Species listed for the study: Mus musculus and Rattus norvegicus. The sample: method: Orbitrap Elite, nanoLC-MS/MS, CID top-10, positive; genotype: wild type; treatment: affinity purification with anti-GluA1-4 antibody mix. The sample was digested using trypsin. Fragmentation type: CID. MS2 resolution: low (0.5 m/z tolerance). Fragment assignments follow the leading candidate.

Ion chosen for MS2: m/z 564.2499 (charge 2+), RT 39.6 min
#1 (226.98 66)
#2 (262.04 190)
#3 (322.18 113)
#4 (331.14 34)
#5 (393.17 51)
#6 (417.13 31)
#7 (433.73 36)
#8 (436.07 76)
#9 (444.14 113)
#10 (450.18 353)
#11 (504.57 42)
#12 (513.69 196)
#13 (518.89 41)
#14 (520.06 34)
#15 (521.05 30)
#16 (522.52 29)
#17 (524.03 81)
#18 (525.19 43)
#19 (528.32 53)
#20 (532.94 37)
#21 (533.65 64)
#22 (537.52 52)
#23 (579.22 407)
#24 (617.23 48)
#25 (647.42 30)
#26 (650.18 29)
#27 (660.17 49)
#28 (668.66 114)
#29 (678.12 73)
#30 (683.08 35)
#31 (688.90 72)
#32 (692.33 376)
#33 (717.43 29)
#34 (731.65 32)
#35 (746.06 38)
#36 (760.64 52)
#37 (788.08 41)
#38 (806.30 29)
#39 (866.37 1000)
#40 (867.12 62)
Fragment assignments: 262.04 b_2; 322.18 y_2; 393.17 y_3; 433.73 y_7^2+; 436.07 b_3; 450.18 y_4; 513.69 y_8^2+; 579.22 y_5; 650.18 a_5; 660.17 b_5-H2O; 678.12 b_5; 692.33 y_6; 806.30 b_7; 866.37 y_7
Match: TC[Carbamidomethyl]C[Propionamide]LEGAFR, very likely
Elemental formula: C46H74N14O15S2; Intensity explained: 70%; Bond coverage: 7 of 8; Precursor neutral mass: 1126.485 Da; Residues whose order the peaks leave open: F8-R9